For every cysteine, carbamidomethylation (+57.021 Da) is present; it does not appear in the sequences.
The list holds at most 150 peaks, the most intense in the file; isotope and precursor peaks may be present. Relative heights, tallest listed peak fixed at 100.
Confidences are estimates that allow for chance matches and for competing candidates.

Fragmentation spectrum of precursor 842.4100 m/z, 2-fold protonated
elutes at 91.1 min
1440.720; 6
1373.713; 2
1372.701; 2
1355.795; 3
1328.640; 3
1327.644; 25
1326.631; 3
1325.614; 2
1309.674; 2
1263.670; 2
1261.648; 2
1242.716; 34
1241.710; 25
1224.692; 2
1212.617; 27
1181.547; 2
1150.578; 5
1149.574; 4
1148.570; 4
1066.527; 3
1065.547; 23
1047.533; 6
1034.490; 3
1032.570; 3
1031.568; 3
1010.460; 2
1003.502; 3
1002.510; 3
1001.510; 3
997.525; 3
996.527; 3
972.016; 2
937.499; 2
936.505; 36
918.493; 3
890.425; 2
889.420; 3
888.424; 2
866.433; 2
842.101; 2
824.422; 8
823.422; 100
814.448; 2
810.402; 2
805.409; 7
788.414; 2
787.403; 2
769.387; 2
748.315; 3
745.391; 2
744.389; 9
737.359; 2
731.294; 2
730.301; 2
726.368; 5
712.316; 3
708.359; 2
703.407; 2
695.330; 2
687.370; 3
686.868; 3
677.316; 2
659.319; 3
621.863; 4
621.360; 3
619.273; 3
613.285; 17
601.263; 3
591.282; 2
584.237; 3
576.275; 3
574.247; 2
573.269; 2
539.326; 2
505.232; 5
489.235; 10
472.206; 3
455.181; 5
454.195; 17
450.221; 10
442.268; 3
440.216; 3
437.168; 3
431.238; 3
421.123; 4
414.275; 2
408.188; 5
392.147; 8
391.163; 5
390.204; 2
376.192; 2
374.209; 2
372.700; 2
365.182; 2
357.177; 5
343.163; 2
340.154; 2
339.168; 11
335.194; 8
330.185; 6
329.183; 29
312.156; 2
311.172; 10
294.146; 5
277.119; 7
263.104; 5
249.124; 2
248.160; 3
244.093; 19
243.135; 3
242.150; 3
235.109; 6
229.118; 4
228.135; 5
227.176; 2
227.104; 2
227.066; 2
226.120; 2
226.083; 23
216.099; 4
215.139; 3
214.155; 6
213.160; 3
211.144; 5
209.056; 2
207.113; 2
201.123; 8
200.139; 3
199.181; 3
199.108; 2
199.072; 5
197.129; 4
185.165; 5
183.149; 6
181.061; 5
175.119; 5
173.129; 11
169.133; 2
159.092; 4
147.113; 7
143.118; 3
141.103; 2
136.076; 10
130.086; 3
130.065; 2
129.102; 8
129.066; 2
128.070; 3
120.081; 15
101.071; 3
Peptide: ENLDFELPLYDSTK
Estimated confidence: 99%
Modifications: none
Elemental formula: C76H114N16O27
Theoretical neutral mass: 1682.8039 Da
Error: +0.9 ppm
Intensity explained: 63%
Backbone bonds with an ion: 12 of 13
Order not shown by the fragments: E1-N2
Explained peaks: y1 = 147.11; y2 = 248.16; y3 = 335.19; y4 = 450.22; y5 = 613.29; y6 = 726.37; y7 = 823.42; y8 = 936.51; y9 = 1065.55; y10 = 1212.62; y11 = 1327.64; y12 = 1440.72; b2 = 244.09; b3 = 357.18; b4 = 472.21; b5 = 619.27; b6 = 748.32; y1-H2O = 129.10; y1-NH3 = 130.09; y6-H2O = 708.36; y7-H2O = 805.41; y8-H2O = 918.49; y9-H2O = 1047.53; b2-H2O = 226.08; b2-NH3 = 227.07; b3-H2O = 339.17; b3-NH3 = 340.15; b4-H2O = 454.20; b4-NH3 = 455.18; b5-H2O = 601.26; b6-H2O = 730.30; b6-NH3 = 731.29; a2 = 216.10; a3 = 329.18; a5 = 591.28; internal-LP-CO = 183.15; internal-NL-CO = 200.14; internal-LD-CO = 201.12; internal-LP = 211.14; internal-EL-CO = 215.14; internal-NL = 228.14; internal-LD = 229.12; internal-DF-CO = 235.11; internal-EL = 243.14; internal-FE-CO = 249.12; internal-DF = 263.10; internal-FE = 277.12; internal-NLD = 343.16; internal-PLY = 374.21; internal-FEL = 390.20; internal-DFE = 392.15; internal-PLYD = 489.24; internal-LDFE = 505.23; internal-PLYDST = 677.32; imm(F) = 120.08; imm(Y) = 136.08; a3+i = 330.19; y7+i = 824.42; y11+i = 1328.64

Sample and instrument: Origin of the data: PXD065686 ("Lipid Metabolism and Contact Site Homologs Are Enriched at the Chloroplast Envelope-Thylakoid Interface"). Species of origin: Lathyrus oleraceus. Recorded for this sample: material: chloroplast membrane fraction; extract: sucrose gradient membrane fraction, in-gel tryptic digest. The proteins were cleaved with trypsin. Acquired on Orbitrap Eclipse.